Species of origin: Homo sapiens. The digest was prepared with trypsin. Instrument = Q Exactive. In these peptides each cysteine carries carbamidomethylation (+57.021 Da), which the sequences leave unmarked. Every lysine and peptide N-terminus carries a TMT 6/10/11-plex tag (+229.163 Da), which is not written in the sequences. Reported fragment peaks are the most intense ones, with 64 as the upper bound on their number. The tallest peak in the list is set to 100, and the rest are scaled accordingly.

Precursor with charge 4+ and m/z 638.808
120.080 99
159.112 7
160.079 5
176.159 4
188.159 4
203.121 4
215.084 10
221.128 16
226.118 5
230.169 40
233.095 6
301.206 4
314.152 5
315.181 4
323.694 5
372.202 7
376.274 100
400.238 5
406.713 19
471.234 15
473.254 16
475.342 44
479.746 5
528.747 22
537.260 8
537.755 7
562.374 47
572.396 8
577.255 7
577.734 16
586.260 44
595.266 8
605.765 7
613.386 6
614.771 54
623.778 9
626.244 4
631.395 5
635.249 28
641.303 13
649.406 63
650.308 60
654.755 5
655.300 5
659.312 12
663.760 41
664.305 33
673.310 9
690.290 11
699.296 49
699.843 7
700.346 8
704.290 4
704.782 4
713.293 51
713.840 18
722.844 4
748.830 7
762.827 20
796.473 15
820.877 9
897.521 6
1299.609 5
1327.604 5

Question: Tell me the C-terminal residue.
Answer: Lysine, K.

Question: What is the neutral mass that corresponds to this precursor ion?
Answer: (m/z − 1.00728) × 4 = 2551.203 Da.

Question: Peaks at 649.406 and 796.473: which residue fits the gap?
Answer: With a residue mass of 147.068, phenylalanine (F) matches the gap of 147.067.

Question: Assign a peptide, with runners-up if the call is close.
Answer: AGDRNS[Phospho]EDDGVVMTFSSVK
Estimated probability: 0.99

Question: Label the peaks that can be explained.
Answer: 120.080 = imm(F); 215.084 = internal-MT-H2O; 230.169 = whole tag; 233.095 = internal-MT; 301.206 = b1; 315.181 = b4²⁺; 372.202 = b5²⁺; 376.274 = y1; 406.713 = b6-H3PO4²⁺; 471.234 = b7-H3PO4²⁺; 473.254 = b3; 475.342 = y2; 528.747 = b8-H3PO4²⁺; 562.374 = y3; 577.734 = b8²⁺; 586.260 = b9-H3PO4²⁺; 614.771 = b10-H3PO4²⁺; 626.244 = b9-H2O²⁺; 631.395 = y4-H2O; 635.249 = b9²⁺; 649.406 = y4; 654.755 = b10-H2O²⁺; 663.760 = b10²⁺; 664.305 = b11-H3PO4²⁺; 704.290 = b11-H2O²⁺; 704.782 = b11-NH3²⁺; 713.293 = b11²⁺; 713.840 = b12-H3PO4²⁺; 762.827 = b12²⁺; 796.473 = y5; 897.521 = y6; 1327.604 = b11-H3PO4

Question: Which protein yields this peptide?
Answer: Protein AATF (AATF, Q9NY61), residues 198 to 216.

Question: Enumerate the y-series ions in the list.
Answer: y1, y2, y3, y4, y5 and y6.